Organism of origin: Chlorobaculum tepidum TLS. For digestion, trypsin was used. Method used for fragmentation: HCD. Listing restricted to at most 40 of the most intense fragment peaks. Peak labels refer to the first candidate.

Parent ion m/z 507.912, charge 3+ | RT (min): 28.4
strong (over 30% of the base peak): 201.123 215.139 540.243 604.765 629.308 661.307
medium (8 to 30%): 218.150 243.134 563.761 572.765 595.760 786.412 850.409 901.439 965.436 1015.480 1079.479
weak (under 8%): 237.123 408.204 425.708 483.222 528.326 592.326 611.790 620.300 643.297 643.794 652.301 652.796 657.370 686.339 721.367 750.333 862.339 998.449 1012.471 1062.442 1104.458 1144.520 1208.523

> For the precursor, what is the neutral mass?
1520.714 Da, i.e. (m/z − 1.00728) × 3.

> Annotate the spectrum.
218.15  y2
592.33  y5
721.37  y6
850.41  y7
425.71  y7++
965.44  y8
483.22  y8++
1079.48  y9
540.24  y9++
1208.52  y10
604.77  y10++
661.31  y11++
201.12  b2
652.80  b11++
528.33  y5-CH4SO
657.37  y6-CH4SO
786.41  y7-CH4SO
901.44  y8-CH4SO
1015.48  y9-CH4SO
1144.52  y10-CH4SO
572.77  y10-CH4SO++
595.76  y10-H2O++
629.31  y11-CH4SO++
652.30  y11-H2O++
643.79  b11-H2O++
215.14  int LE-CO
243.13  int LE

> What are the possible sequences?
#1 SILENDEERAM[Oxidation]AK [99%]

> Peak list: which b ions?
b2 and b11.

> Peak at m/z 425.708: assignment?
The peak at m/z 425.708 is assigned to y7++, which represents the last 7 residues (EERAMAK), charge 2+.